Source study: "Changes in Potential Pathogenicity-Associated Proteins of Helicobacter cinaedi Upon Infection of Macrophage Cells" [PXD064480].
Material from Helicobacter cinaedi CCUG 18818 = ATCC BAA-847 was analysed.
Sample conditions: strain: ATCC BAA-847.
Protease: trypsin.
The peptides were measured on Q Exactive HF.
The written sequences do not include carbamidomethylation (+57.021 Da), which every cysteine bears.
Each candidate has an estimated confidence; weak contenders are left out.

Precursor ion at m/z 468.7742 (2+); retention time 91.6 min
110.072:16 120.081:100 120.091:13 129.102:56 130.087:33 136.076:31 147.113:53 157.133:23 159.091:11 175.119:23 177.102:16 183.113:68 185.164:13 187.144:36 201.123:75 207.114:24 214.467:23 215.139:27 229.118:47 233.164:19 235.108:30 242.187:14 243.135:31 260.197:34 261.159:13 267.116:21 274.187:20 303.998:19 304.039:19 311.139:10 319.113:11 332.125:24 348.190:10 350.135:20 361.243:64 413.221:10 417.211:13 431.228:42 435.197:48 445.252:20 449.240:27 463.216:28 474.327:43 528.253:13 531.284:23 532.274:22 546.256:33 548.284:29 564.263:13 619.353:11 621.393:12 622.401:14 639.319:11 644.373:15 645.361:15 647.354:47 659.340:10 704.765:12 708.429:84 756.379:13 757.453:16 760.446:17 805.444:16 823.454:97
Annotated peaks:
| m/z | ion |
|---|---|
| 147.113 | y_1 |
| 260.197 | y_2 |
| 361.243 | y_3 |
| 474.327 | y_4 |
| 621.393 | y_5 |
| 708.429 | y_6 |
| 823.454 | y_7 |
| 229.118 | b_2 |
| 463.216 | b_4 |
| 129.102 | y_1-H2O |
| 130.087 | y_1-NH3 |
| 242.187 | y_2-H2O |
| 805.444 | y_7-H2O |
| 659.340 | b_6-H2O |
| 201.123 | a_2 |
| 332.125 | internal DSF-H2O |
| 348.190 | internal SFL |
| 350.135 | internal DSF |
| 449.240 | internal SFLT |
| 120.081 | immonium F |
Candidates, best first:
1. LDSFLTLK	almost certain, 99%
PTMs: none
Elemental formula: C44H73N9O13
Calculated mass: 935.5328 Da
Mass error: +1.1 ppm
Explained intensity: 47%
Bonds covered: 7 of 7
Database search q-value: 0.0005
Protein's organism: Helicobacter cinaedi
Stretches of unproven order: none